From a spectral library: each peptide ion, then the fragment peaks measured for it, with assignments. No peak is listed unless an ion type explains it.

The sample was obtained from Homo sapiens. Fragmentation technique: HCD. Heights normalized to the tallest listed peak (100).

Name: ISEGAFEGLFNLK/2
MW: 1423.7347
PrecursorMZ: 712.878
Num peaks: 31
120.081 35 imm F
129.103 10 y1-H2O
147.113 16 y1
173.129 34 a2
183.113 26 b2-H2O
187.072 9 int(EG)
189.088 15 int(SE-CO)
199.072 11 int(SE-H2O)
201.124 36 b2
217.082 28 int(SE)
258.109 10 int(EGA)
260.197 16 y2
262.119 9 int(FN)
274.104 40 int(SEG)
277.119 15 int(FE)
312.156 21 b3-H2O
345.141 38 int(SEGA)
357.215 11 y3-NH3
374.241 33 y3
504.284 8 y4-NH3
521.310 45 y4
634.396 11 y5
691.415 96 y6
802.453 11 y7-H2O
820.458 64 y7
967.526 100 y8
1038.563 26 y9
1095.586 76 y10
1206.629 8 y11-H2O
1224.629 34 y11
1311.659 45 y12
Assignment confidence: 99%

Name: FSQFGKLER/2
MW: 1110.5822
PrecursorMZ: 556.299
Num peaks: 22
101.071 60 imm Q
102.056 11 imm E
120.081 100 imm F
175.119 36 y1
207.113 35 a2
216.098 21 int(SQ)
235.109 13 b2
345.157 16 b3-H2O
363.167 11 b3
417.247 20 y3
430.244 26 y7-H2O 2+
430.737 45 y7-NH3 2+
439.248 17 y7 2+
482.764 61 y8 2+
545.337 11 y4
547.289 16 precursor-H2O 2+
547.790 16 precursor-NH3 2+
602.363 81 y5
749.431 99 y6
860.462 14 y7-NH3
877.490 38 y7
964.525 20 y8
Assignment confidence: 99%